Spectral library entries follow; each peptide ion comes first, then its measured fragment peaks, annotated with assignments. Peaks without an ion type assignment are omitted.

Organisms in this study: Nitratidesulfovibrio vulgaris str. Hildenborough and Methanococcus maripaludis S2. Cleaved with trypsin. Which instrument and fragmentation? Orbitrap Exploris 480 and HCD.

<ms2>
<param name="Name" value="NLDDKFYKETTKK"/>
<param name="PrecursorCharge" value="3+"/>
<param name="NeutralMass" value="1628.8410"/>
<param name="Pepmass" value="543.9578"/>
<mz_values>1044.58 897.51 758.91 758.41 734.45 701.87 693.36 692.86 644.35 606.35 586.84 477.31 275.21 228.13 200.14 147.11 136.08 130.09 129.10 120.08</mz_values>
<intensity_values>8 9 13 11 8 47 11 11 13 10 9 6 7 8 44 24 13 13 100 21</intensity_values>
<ion>"y8" "y7" "y12 2+ 13C" "y12 2+" "y6" "y11 2+" "y11-NH3 2+" "y11-H2O 2+" "y10 2+" "y5" "y9 2+" "y4" "y2" "b2" "a2" "y1" "imm Y" "y1-NH3" "y1-H2O" "imm F"</ion>
</ms2>
Certainty: 99%

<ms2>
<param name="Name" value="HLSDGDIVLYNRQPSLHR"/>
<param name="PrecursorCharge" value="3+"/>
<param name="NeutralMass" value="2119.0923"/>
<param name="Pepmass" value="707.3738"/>
<mz_values>1266.67 1153.59 992.03 983.03 974.00 973.50 950.50 935.48 926.98 926.48 891.97 837.41 834.45 748.43 737.41 701.70 701.37 691.89 642.35 625.26 609.35 453.21 338.18 251.15 223.16 175.12 110.07</mz_values>
<intensity_values>1 1 37 3 2 2 1 100 9 4 9 2 17 13 2 20 12 2 2 3 3 3 2 43 35 11 42</intensity_values>
<ion>"y10-NH3" "y9-NH3" "y17 2+" "y17-H2O 2+" "b17 2+ 13C" "b17 2+" "b9" "y16 2+" "y16-NH3 2+" "y16-H2O 2+" "y15 2+" "b8" "y14 2+" "y12 2+" "y6" "precursor-NH3 3+" "precursor-H2O 3+" "y11 2+" "y10 2+" "b6" "y5" "b4" "b3" "b2" "a2" "y1" "imm H"</ion>
</ms2>
Certainty: 99%

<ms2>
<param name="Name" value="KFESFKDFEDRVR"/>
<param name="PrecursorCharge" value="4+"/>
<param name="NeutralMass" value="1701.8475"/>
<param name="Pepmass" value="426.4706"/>
<mz_values>821.42 714.35 705.84 705.34 657.33 649.83 641.32 640.82 639.32 606.31 532.78 528.29 525.59 492.25 478.23 476.57 475.22 474.23 468.73 460.22 433.56 430.29 422.46 422.21 411.22 402.70 388.19 364.15 355.52 337.68 277.12 276.17 274.19 273.16 259.15 249.12 235.11 215.65 207.11 175.12 120.08 102.06</mz_values>
<intensity_values>3 27 7 6 5 74 8 3 4 16 38 4 56 3 3 9 9 4 100 5 13 5 73 81 57 3 6 5 5 4 10 4 3 37 4 23 6 16 4 10 74 5</intensity_values>
<ion>"y6" "y11 2+" "y11-NH3 2+" "y11-H2O 2+" "y5-NH3" "y10 2+" "y10-NH3 2+" "y10-H2O 2+" "b5" "y9 2+" "y8 2+" "y4-NH3" "y12 3+" "b4" "internal SFKD" "y11 3+" "b4-NH3" "b4-H2O" "y7 2+" "y7-NH3 2+" "y10 3+" "y3" "precursor-NH3 4+ 13C" "precursor-NH3 4+" "y6 2+" "y6-NH3 2+" "b3-NH3" "internal FES" "y8 3+" "y5 2+" "internal FE" "b2" "y2" "y4 2+" "b2-NH3" "internal FE-CO" "internal SF" "y3 2+" "internal SF-CO" "y1" "imm F" "imm E"</ion>
</ms2>
Certainty: 99%

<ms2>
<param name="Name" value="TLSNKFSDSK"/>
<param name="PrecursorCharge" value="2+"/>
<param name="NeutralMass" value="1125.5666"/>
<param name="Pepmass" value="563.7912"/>
<mz_values>912.44 895.42 893.44 875.43 825.41 711.37 691.38 583.27 554.79 513.27 478.23 477.25 456.73 436.20 330.18 234.15 216.14 215.14 187.14 147.11 130.09 129.10 120.08</mz_values>
<intensity_values>85 9 19 4 16 10 6 21 18 16 4 4 23 9 4 49 7 25 100 31 10 46 6</intensity_values>
<ion>"y8" "y8-NH3" "b8" "b8-H2O" "y7" "y6" "b6" "y5" "precursor-H2O 2+" "y9 2+" "internal KFSD" "internal SNKF" "y8 2+" "y4" "internal SNK" "y2" "y2-H2O" "b2" "a2" "y1" "y1-NH3" "y1-H2O" "imm F"</ion>
</ms2>
Certainty: 99%

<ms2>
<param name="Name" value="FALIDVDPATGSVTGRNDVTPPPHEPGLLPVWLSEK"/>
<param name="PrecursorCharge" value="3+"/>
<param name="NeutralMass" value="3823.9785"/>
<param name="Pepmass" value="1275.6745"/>
<mz_values>2030.02 1795.98 1698.92 1690.86 1633.86 1633.35 1601.87 1583.82 1526.31 1504.81 1484.27 1442.27 1427.73 1391.74 1367.77 1294.15 1269.66 1238.72 1229.62 1202.96 1165.27 998.56 949.01 898.50 858.48 849.97 801.44 774.41 662.35 659.38 560.31 558.27 476.27 445.28 443.21 417.29 363.19 342.20 332.20 219.11 191.12 147.11 129.10</mz_values>
<intensity_values>6 5 4 12 8 4 5 18 44 4 5 3 4 6 6 14 9 33 5 6 6 5 7 100 18 15 6 18 8 7 13 8 7 9 6 11 12 6 38 22 5 4 4</intensity_values>
<ion>"b20" "y16" "y15" "y32 2+" "y31 2+ 13C" "y31 2+" "y14" "y30 2+" "y29 2+" "y13" "b29 2+" "y27 2+" "b28 2+" "y26 2+" "y12" "b25 2+" "precursor-H2O 3+" "y11" "b24 2+" "y34 3+" "y33 3+" "y18 2+" "y17 2+" "y16 2+" "y7" "y15 2+" "y14 2+" "b7" "y5" "b6" "b5" "internal PPPHE" "y4" "b4" "internal IDVD" "a4" "y3" "internal LID" "b3" "b2" "a2" "y1" "y1-H2O"</ion>
</ms2>
Certainty: 99%